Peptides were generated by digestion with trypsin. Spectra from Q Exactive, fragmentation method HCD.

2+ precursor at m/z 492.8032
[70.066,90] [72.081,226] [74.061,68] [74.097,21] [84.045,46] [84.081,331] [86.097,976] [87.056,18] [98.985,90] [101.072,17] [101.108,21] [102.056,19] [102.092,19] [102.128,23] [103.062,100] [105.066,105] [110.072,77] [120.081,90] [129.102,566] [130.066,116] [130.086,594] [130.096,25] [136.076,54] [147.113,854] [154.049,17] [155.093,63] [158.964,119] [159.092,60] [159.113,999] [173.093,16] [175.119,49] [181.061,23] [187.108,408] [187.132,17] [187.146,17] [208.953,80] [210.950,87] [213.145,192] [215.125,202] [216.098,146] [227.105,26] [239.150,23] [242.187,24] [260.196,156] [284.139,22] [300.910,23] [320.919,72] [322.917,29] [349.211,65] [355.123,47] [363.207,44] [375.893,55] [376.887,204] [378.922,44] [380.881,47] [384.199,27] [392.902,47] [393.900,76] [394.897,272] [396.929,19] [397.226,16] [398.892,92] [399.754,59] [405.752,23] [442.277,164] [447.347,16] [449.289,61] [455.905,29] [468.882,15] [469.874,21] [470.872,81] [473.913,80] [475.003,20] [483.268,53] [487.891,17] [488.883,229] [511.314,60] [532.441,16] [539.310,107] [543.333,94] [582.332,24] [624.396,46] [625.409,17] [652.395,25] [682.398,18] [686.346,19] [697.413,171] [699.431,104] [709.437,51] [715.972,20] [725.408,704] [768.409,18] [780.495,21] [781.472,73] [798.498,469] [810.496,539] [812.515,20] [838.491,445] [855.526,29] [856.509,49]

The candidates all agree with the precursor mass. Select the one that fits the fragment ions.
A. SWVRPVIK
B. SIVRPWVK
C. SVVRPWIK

Answer: C (SVVRPWIK). Matched b and y ions stand at 6 for A, 3 for B and 12 for C.

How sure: 0.99
Fragment matches:
m/z 159.113: a2
m/z 86.097: Imm-L/I
m/z 147.113: y1
m/z 725.408: b6
m/z 130.086: y1-NH3
m/z 129.102: y1-H2O
m/z 810.496: a7
m/z 798.498: y6
m/z 838.491: b7
m/z 187.108: b2
m/z 84.081: Imm-K-NH3
m/z 72.081: Imm-V
m/z 697.413: a6
m/z 442.277: b4
m/z 260.196: y2
m/z 539.310: int. VRPW
m/z 699.431: y5
m/z 543.333: y4
m/z 70.066: Imm-P
m/z 781.472: y6-NH3
m/z 449.289: y7 2+
m/z 159.092: Imm-W
m/z 399.754: y6 2+
m/z 363.207: b6 2+
m/z 242.187: y2-H2O
m/z 284.139: int. PW
m/z 101.108: Imm-K
m/z 682.398: y5-NH3
m/z 397.226: int. PWI